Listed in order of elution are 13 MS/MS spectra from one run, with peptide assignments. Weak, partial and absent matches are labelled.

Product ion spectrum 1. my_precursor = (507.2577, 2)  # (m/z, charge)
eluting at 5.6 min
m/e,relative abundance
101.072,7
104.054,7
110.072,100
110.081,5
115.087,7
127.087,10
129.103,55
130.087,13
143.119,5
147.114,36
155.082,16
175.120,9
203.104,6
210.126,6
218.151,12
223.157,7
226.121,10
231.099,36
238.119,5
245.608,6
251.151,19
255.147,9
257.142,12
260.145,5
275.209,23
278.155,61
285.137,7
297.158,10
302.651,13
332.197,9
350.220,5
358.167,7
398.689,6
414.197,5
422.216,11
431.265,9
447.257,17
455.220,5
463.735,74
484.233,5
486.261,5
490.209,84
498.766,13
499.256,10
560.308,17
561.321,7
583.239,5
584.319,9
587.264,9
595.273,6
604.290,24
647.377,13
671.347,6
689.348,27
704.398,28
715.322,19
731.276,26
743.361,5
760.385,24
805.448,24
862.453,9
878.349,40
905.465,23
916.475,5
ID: not identified
Several fragments fit a peptide of similar m/z: MRSDPQTGSLGDKK (3+), giving 147.11 is y1; 275.21 is y2; 447.26 is y4; 490.21 is b4; 587.26 is b5; 647.38 is y6; 704.40 is y7; 715.32 is b6

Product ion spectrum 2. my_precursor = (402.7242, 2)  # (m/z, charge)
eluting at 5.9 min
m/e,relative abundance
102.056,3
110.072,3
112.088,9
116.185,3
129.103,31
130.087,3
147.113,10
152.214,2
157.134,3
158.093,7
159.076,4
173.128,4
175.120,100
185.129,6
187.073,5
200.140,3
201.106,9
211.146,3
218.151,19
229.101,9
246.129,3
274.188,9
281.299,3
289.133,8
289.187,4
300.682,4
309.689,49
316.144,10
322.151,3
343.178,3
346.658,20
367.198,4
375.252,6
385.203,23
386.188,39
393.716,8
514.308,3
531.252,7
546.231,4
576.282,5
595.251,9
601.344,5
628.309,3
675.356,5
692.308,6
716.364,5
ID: unknown

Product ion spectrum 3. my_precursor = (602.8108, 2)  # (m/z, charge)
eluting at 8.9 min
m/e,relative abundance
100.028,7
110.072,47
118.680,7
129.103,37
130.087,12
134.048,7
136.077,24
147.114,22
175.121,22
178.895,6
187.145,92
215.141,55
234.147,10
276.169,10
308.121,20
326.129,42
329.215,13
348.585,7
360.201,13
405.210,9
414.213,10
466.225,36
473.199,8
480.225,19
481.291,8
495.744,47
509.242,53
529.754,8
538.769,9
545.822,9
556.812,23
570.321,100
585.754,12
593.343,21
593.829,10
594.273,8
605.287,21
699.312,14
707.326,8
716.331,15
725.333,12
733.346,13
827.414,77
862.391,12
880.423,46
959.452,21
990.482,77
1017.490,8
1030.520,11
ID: unknown
Several fragments fit a peptide of similar m/z: GMHFQAEGNSK (2+), giving 147.11 is y1; 234.15 is y2; 326.13 is b3; 405.21 is y4; 473.20 is b4; 605.29 is y6; 733.35 is y7

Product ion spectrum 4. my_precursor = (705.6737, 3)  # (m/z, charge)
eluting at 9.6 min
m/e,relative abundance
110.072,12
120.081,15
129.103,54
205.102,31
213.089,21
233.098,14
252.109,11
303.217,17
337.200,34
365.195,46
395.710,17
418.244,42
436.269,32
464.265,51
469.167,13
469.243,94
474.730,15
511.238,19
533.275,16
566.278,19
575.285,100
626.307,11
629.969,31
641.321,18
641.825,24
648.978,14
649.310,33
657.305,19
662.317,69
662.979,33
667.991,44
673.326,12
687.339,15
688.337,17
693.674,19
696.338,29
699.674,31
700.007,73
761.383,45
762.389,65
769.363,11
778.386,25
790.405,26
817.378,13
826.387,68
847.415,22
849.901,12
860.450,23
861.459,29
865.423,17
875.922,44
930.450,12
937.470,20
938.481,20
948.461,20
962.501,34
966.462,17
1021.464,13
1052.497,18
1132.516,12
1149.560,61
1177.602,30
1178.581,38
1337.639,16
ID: LGGHVNEASTPDFKEDDRK
Match confidence: very likely, 90%
Competing matches: nothing close
Peak labels: 303.22 is y2; 418.24 is y3; 533.28 is y4; 662.32 is y5; 790.41 is y6; 395.71 is y6++; 937.47 is y7; 469.24 is y7++; 1052.50 is y8; 1149.56 is y9; 575.29 is y9++; 1337.64 is y11; 769.36 is y13++; 826.39 is y14++; 875.92 is y15++; 629.97 is y16+++; 648.98 is y17+++; 365.20 is b4; 464.27 is b5; 778.39 is b8; 865.42 is b9; 966.46 is b10; 129.10 is y1-H2O; 566.28 is y9-H2O++; 696.34 is y12-NH3++; 817.38 is y14-H2O++; 847.42 is b9-H2O; 948.46 is b10-H2O; 474.73 is b10-H2O++; 337.20 is a4; 436.27 is a5; 938.48 is a10; 699.67 is prec-H2O+++; 700.01 is prec-NH3+++; 213.09 is int PD; 252.11 is int GGH; 110.07 is immonium H; 120.08 is immonium F; 649.31 is y17+++ isotope

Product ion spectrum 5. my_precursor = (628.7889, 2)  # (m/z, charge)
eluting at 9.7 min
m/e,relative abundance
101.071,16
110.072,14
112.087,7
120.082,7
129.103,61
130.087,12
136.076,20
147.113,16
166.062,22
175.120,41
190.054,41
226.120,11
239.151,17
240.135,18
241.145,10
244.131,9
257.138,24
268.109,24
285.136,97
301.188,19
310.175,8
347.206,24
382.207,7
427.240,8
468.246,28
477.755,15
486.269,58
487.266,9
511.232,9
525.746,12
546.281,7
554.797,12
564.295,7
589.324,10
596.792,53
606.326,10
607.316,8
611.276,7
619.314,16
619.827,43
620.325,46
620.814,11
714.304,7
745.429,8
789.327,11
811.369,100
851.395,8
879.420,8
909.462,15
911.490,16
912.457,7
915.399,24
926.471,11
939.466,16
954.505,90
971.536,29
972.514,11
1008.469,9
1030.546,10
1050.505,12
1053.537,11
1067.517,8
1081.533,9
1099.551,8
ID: (+42.01)-M(+15.99)QKPMDASYK
Match confidence: near certain, 99%
Competing matches: nothing close
Peak labels: 147.11 is y1; 310.18 is y2; 468.25 is y4; 714.30 is y6; 811.37 is y7; 939.47 is y8; 1067.52 is y9; 190.05 is b1; 789.33 is b6; 129.10 is y1-H2O; 130.09 is y1-NH3; 1050.51 is y9-NH3; 525.75 is y9-NH3++; 382.21 is b3-CH4SO; 596.79 is prec-CH4SO++; 101.07 is immonium Q; 136.08 is immonium Y

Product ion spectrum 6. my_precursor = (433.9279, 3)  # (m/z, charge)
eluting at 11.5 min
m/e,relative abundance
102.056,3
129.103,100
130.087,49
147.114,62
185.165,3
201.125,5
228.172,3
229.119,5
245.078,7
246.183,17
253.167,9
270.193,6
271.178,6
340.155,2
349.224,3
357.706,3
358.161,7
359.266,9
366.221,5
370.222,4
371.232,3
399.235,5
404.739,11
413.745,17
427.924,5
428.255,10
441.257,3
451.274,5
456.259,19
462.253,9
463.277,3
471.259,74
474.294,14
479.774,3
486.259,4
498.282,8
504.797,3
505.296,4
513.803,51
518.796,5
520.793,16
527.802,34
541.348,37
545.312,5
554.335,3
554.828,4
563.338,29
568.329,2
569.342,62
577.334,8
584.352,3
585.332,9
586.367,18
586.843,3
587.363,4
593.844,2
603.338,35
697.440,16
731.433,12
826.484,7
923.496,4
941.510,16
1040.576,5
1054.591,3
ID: IREGLKEDIVK
Match confidence: near certain, 99%
Competing matches: nothing close
Peak labels: 147.11 is y1; 246.18 is y2; 359.27 is y3; 474.29 is y4; 603.34 is y5; 731.43 is y6; 366.22 is y6++; 451.27 is y8++; 593.84 is y10++; 270.19 is b2; 399.24 is b3; 456.26 is b4; 569.34 is b5; 697.44 is b6; 349.22 is b6++; 826.48 is b7; 413.75 is b7++; 941.51 is b8; 471.26 is b8++; 1054.59 is b9; 527.80 is b9++; 577.33 is b10++; 129.10 is y1-H2O; 130.09 is y1-NH3; 228.17 is y2-H2O; 585.33 is y5-H2O; 357.71 is y6-NH3++; 253.17 is b2-NH3; 404.74 is b7-H2O++; 923.50 is b8-H2O; 462.25 is b8-H2O++; 518.80 is b9-H2O++; 568.33 is b10-H2O++; 541.35 is a5; 427.92 is prec-H2O+++; 428.26 is prec-NH3+++; 201.13 is int DI-CO; 229.12 is int DI; 245.08 is int ED; 340.16 is int EDI-H2O; 358.16 is int EDI; 371.23 is int LKE; 486.26 is int LKED; 102.06 is immonium E

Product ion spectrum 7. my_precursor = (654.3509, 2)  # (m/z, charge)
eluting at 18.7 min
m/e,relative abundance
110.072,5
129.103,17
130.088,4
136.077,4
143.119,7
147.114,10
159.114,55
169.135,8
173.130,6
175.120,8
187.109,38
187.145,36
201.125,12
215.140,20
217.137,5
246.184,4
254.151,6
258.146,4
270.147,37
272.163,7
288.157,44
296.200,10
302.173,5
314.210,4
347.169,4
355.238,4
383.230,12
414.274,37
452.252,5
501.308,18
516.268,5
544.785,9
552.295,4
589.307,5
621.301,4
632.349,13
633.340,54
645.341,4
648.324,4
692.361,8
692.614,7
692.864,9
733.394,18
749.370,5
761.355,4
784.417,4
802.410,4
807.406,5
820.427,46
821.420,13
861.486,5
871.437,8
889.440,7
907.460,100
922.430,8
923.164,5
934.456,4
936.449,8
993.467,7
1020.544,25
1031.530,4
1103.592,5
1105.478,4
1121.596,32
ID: SVTLSSTMSPAVK
Match confidence: near certain, 99%
Competing matches: nothing close
Peak labels: 147.11 is y1; 246.18 is y2; 414.27 is y4; 501.31 is y5; 632.35 is y6; 733.39 is y7; 820.43 is y8; 907.46 is y9; 1020.54 is y10; 1121.60 is y11; 187.11 is b2; 288.16 is b3; 807.41 is b8; 129.10 is y1-H2O; 130.09 is y1-NH3; 802.41 is y8-H2O; 889.44 is y9-H2O; 1103.59 is y11-H2O; 552.30 is y11-H2O++; 270.15 is b3-H2O; 383.23 is b4-H2O; 159.11 is a2; 645.34 is prec-H2O++; 173.13 is int VT-CO; 187.15 is int TL-CO; 201.13 is int VT; 215.14 is int TL; 296.20 is int VTL-H2O; 302.17 is int TLS; 314.21 is int VTL

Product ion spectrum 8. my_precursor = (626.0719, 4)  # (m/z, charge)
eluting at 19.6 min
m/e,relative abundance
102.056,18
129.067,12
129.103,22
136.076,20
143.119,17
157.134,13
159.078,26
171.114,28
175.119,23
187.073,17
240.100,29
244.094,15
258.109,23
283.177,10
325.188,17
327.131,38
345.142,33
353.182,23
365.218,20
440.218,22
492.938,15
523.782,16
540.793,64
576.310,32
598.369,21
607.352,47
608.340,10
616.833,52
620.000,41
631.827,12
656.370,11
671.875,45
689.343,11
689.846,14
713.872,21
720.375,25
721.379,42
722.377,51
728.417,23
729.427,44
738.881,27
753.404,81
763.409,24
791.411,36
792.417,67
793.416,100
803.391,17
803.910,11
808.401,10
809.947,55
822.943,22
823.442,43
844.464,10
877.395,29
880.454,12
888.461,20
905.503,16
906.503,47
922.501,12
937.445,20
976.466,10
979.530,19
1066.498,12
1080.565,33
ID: HKDIVAGGEDKYLVVDEQDGSVK
Match confidence: toss-up, 60%
Competing matches: nothing close
Peak labels: 877.40 is y8; 976.47 is y9; 713.87 is b13++; 763.41 is b14++; 129.10 is y1-H2O; 576.31 is b5-NH3; 102.06 is immonium E; 136.08 is immonium Y
Probably co-isolated: DAGTIAGM(+15.99)EVLR (2+), giving 175.12 is y1; 187.07 is b2; 244.09 is b3; 345.14 is b4; 720.38 is y6; 791.41 is y7

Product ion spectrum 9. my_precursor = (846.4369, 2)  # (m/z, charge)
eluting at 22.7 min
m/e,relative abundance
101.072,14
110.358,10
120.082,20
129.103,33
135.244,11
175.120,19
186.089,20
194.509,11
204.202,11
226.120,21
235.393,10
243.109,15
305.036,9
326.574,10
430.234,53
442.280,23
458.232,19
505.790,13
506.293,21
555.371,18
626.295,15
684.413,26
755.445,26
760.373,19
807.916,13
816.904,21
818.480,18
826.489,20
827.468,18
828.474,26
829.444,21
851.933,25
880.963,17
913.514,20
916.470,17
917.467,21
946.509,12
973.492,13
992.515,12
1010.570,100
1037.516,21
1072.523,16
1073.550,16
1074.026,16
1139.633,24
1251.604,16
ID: unknown

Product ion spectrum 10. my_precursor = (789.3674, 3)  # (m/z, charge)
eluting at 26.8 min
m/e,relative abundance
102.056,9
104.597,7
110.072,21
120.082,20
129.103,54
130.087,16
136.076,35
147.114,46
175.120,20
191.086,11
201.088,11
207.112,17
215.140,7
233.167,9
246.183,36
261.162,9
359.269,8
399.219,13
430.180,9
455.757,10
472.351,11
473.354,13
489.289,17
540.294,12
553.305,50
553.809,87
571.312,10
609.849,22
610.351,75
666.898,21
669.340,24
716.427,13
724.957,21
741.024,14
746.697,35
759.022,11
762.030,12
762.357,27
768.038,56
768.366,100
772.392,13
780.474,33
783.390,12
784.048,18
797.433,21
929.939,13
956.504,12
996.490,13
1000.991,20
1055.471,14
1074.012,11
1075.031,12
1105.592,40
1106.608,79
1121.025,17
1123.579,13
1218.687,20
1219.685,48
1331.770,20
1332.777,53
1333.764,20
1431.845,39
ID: M(+15.99)AM(+15.99)TESREEETELKEFFAR
Match confidence: very likely, 90%
Competing matches: nothing close
Peak labels: 175.12 is y1; 540.29 is y4; 669.34 is y5; 797.43 is y6; 399.22 is y6++; 455.76 is y7++; 1000.99 is y16++; 1123.58 is y9-NH3; 191.09 is a2; 102.06 is immonium E; 120.08 is immonium F
Probably co-isolated: ELGLRPAPAAELLVK (2+), giving 147.11 is y1; 246.18 is y2; 359.27 is y3; 472.35 is y4; 1218.69 is b12; 1331.77 is b13

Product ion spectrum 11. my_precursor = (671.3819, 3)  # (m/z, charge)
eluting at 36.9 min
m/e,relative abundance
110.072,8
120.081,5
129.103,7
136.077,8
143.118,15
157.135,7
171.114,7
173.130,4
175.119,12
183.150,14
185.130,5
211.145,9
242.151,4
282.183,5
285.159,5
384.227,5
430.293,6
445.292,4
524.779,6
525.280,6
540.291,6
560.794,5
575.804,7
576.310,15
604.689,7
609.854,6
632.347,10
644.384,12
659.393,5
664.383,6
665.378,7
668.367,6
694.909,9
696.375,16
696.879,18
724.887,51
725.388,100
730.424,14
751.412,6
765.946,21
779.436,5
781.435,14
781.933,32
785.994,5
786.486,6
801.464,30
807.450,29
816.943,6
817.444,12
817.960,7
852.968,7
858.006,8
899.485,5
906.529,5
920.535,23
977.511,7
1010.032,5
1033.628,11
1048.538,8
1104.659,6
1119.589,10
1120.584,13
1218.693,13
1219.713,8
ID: no reliable match

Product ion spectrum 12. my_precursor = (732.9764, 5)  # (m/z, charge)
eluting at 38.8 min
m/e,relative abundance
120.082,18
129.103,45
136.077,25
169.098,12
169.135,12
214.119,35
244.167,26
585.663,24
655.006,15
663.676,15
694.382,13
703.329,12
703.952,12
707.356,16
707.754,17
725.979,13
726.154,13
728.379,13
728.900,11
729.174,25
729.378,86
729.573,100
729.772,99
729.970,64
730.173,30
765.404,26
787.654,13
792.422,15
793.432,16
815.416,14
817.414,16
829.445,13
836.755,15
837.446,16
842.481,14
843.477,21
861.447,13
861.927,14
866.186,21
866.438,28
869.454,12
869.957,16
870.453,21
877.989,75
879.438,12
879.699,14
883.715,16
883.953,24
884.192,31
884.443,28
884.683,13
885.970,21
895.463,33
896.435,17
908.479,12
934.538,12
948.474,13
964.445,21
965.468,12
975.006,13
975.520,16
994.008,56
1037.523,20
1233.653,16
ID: unassigned

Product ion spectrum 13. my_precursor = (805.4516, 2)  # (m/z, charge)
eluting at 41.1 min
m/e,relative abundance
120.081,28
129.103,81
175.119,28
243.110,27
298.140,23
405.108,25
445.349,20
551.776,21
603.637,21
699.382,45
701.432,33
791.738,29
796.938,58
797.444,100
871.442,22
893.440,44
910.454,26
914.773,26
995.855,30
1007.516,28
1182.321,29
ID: none found

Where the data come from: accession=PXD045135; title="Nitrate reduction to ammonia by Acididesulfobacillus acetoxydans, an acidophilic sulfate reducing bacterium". Organism(s): Acididesulfobacillus acetoxydans. Acididesulfobacillus acetoxydans, an acidophilic sulfate reducer, was grown with nitrate or sulfate as electron acceptor to find enzymes of dissimilatory nitrate reduction to ammonium. Comparative proteomics of four biological replicates per condition was performed. Recorded for this sample: strain: DSM 29876; material: cells; medium: anoxic basal medium with glycerol and yeast extract; time: mid-exponential phase; treatment: nitrate as electron acceptor (20 mM nitrate). The digesting enzyme was trypsin. Mass spectrometer Orbitrap Exploris 480, fragmentation HCD.